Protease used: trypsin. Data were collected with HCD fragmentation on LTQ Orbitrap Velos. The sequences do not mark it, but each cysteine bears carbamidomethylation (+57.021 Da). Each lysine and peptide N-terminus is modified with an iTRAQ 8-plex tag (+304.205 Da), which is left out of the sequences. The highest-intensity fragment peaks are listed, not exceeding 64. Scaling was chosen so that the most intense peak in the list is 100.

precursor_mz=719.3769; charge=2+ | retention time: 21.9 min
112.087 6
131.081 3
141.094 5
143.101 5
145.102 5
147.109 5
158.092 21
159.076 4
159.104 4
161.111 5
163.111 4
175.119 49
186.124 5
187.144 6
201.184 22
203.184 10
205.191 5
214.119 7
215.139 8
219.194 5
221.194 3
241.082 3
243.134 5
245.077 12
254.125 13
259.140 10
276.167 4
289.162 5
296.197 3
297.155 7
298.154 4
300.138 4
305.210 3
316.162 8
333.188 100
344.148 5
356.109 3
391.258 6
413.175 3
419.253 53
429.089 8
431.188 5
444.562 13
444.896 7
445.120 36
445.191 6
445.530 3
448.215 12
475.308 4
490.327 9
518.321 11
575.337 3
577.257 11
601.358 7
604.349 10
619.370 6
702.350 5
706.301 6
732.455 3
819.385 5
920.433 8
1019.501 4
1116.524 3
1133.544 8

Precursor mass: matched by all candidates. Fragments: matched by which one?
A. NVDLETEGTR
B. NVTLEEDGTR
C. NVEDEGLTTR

Candidate B: NVTLEEDGTR.

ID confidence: 99%
Ions assigned: 112.087 [imm R-NH3], 131.081 [internal-GT-CO], 158.092 [y1-NH3], 159.076 [internal-GT], 175.119 [y1], 187.144 [internal-TL-CO], 215.139 [internal-TL], 243.134 [internal-LE], 245.077 [internal-ED], 259.140 [y2-NH3], 276.167 [y2], 305.210 [cleaved tag], 316.162 [y3-NH3], 333.188 [y3], 391.258 [a1], 419.253 [b1], 431.188 [y4-NH3], 448.215 [y4], 490.327 [a2], 518.321 [b2], 577.257 [y5], 601.358 [b3-H2O], 619.370 [b3], 706.301 [y6], 732.455 [b4], 819.385 [y7], 920.433 [y8], 1019.501 [y9]